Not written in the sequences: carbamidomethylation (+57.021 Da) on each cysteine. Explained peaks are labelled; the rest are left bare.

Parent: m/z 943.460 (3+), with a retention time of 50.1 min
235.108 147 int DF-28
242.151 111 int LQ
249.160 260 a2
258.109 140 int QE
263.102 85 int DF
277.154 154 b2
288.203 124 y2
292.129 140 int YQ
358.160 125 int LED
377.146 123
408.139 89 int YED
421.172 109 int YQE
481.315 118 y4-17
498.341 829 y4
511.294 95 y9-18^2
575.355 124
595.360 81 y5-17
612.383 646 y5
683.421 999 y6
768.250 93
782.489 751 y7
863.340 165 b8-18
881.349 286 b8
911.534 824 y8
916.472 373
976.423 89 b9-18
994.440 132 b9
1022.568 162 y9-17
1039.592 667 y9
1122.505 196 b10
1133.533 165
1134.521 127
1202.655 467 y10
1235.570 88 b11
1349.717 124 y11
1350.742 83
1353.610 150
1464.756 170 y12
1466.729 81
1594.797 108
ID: IYEDSDSALQLEDFYQEVANPLLR (prob. 99%)
Calculated monoisotopic mass: 2827.3552 Da | Intensity explained: 85% | Bonds covered: 15 of 23 | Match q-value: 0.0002 | Order not fixed by the main ion series: I1-Y2, E3-A8, P21-L22, L23-R24

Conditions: Biological source: Sus scrofa domesticus. The sample: material: decellularized heart extracellular matrix hydrogel. enzyme=trypsin. The instrument was Q Exactive HF, and the fragmentation method was HCD.